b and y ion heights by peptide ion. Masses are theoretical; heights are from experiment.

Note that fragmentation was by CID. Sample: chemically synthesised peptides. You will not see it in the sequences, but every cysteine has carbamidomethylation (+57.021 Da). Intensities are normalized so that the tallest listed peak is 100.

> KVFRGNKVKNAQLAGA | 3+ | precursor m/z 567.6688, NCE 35
218.114=4 <y3>,
228.171=1 <b2>,
266.174=1 <b4++>,
294.684=1 <b5++>,
331.198=2 <y4>,
351.706=1 <b6++>,
375.239=1 <b3>,
415.753=4 <b7++>,
436.253=1 <y9++>,
459.256=1 <y5>,
465.288=7 <b8++>,
500.301=4 <y10++>,
529.335=6 <b9++>,
531.340=2 <b4>,
557.322=2 <y11++>,
585.833=1 <y12++>,
586.357=1 <b10++>,
588.362=1 <b5>,
621.875=7 <b11++>,
644.336=1 <y7>,
685.904=28 <b12++>,
702.405=2 <b6>,
737.418=6 <y14++>,
742.446=79 <b13++>,
772.431=6 <y8>,
777.965=100 <b14++>,
786.952=17 <y15++>,
806.476=9 <b15++>,
830.500=2 <b7>,
871.500=2 <y9>,
929.568=1 <b8>,
999.595=1 <y10>,
1057.663=1 <b9>,
1113.637=1 <y11>,
1170.659=1 <y12>,
1171.706=1 <b10>,
1242.743=1 <b11>

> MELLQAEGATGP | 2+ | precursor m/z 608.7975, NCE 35
173.092=2 <y2>,
261.090=7 <b2>,
274.140=11 <y3>,
345.177=3 <y4>,
374.174=17 <b3>,
402.198=56 <y5>,
487.258=32 <b4>,
531.241=41 <y6>,
602.278=28 <y7>,
615.317=14 <b5>,
686.354=40 <b6>,
730.337=32 <y8>,
815.397=100 <b7>,
843.421=12 <y9>,
872.418=5 <b8>,
943.455=23 <b9>,
956.505=3 <y10>,
1044.503=31 <b10>,
1085.547=1 <y11>,
1101.525=23 <b11>

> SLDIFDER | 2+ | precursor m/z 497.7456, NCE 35
175.119=1 <y1>,
201.123=27 <b2>,
304.162=11 <y2>,
316.150=28 <b3>,
340.174=1 <y5++>,
397.688=2 <y6++>,
419.188=15 <y3>,
429.234=28 <b4>,
454.230=2 <y7++>,
566.257=66 <y4>,
576.303=7 <b5>,
679.341=22 <y5>,
691.330=6 <b6>,
794.368=100 <y6>,
820.372=1 <b7>,
907.452=1 <y7>

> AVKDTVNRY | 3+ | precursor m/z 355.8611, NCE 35
150.108=1 <b3++>,
169.595=1 <y2++>,
171.113=9 <b2>,
182.081=1 <y1>,
207.621=1 <b4++>,
226.616=4 <y3++>,
258.145=2 <b5++>,
276.150=4 <y4++>,
299.208=4 <b3>,
307.679=26 <b6++>,
326.674=1 <y5++>,
338.182=3 <y2>,
364.701=1 <b7++>,
384.188=1 <y6++>,
414.235=1 <b4>,
442.751=5 <b8++>,
448.235=94 <y7++>,
452.225=100 <y3>,
497.769=11 <y8++>,
515.282=17 <b5>,
551.294=1 <y4>,
614.351=2 <b6>,
652.341=1 <y5>,
728.394=1 <b7>,
767.368=1 <y6>

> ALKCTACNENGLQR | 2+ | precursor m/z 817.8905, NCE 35
303.178=7 <y2>,
313.223=3 <b3>,
403.188=1 <b7++>,
416.262=5 <y3>,
460.210=1 <b8++>,
473.254=41 <b4>,
473.283=41 <y4>,
495.725=1 <y8++>,
531.243=1 <y9++>,
574.302=8 <b5>,
581.753=1 <b10++>,
587.326=35 <y5>,
610.263=1 <b11++>,
645.339=13 <b6>,
661.782=4 <y11++>,
666.805=1 <b12++>,
716.369=26 <y6>,
725.830=100 <y12++>,
782.372=16 <y13++>,
805.370=6 <b7>,
830.411=28 <y7>,
919.412=9 <b8>,
990.442=57 <y8>,
1048.455=13 <b9>,
1061.479=53 <y9>,
1162.498=71 <b10>,
1162.527=71 <y10>,
1219.519=2 <b11>,
1322.558=79 <y11>,
1332.604=5 <b12>,
1450.653=3 <y12>,
1460.662=10 <b13>

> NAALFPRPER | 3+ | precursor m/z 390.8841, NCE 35
175.119=2 <y1>,
186.087=18 <b2>,
201.111=1 <y3++>,
257.124=8 <b3>,
279.161=1 <y4++>,
304.162=1 <y2>,
327.688=11 <y5++>,
370.208=5 <b4>,
401.214=28 <y3>,
401.222=28 <y6++>,
493.283=100 <y8++>,
498.767=1 <b9++>,
517.277=1 <b5>,
528.801=19 <y9++>,
614.330=1 <b6>,
654.368=1 <y5>,
770.431=1 <b7>

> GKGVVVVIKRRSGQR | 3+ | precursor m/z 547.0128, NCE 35
175.119=4 <y1>,
186.124=8 <b2>,
243.145=3 <b3>,
302.170=1 <y5++>,
303.178=1 <y2>,
320.213=1 <b7++>,
342.214=5 <b4>,
360.199=1 <y3>,
380.220=1 <y6++>,
441.282=6 <b5>,
444.268=3 <y7++>,
447.231=7 <y4>,
500.810=8 <y8++>,
518.853=6 <b10++>,
550.344=1 <y9++>,
596.904=3 <b11++>,
599.878=24 <y10++>,
603.332=4 <y5>,
639.419=1 <b7>,
649.412=96 <y11++>,
668.930=4 <b13++>,
698.947=15 <y12++>,
727.457=100 <y13++>,
732.960=12 <b14++>,
752.503=1 <b8>,
759.433=1 <y6>,
880.598=1 <b9>,
887.528=1 <y7>,
1036.699=1 <b10>,
1279.832=1 <b12>

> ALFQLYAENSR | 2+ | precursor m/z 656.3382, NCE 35
185.128=1 <b2>,
262.151=5 <y2>,
332.197=6 <b3>,
370.172=1 <y6++>,
376.194=16 <y3>,
460.255=10 <b4>,
490.743=4 <y8++>,
505.237=27 <y4>,
564.278=63 <y9++>,
573.340=46 <b5>,
576.274=53 <y5>,
620.820=2 <y10++>,
736.403=35 <b6>,
739.337=100 <y6>,
807.440=20 <b7>,
852.421=39 <y7>,
936.483=14 <b8>,
980.480=19 <y8>,
1050.526=6 <b9>,
1127.548=7 <y9>,
1137.557=3 <b10>,
1240.632=1 <y10>

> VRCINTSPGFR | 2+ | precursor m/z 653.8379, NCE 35
256.177=16 <b2>,
282.150=5 <y5++>,
322.171=3 <b5++>,
322.187=3 <y2>,
372.695=2 <b6++>,
379.209=5 <y3>,
389.696=4 <y7++>,
416.207=25 <b3>,
416.211=25 <b7++>,
476.262=78 <y4>,
493.248=5 <b9++>,
526.253=8 <y9++>,
529.292=15 <b4>,
563.294=43 <y5>,
566.782=4 <b10++>,
604.304=13 <y10++>,
643.334=21 <b5>,
664.341=31 <y6>,
744.382=17 <b6>,
778.384=70 <y7>,
831.414=97 <b7>,
891.468=45 <y8>,
928.467=2 <b8>,
985.488=24 <b9>,
1051.499=100 <y9>,
1132.557=52 <b10>,
1207.600=1 <y10>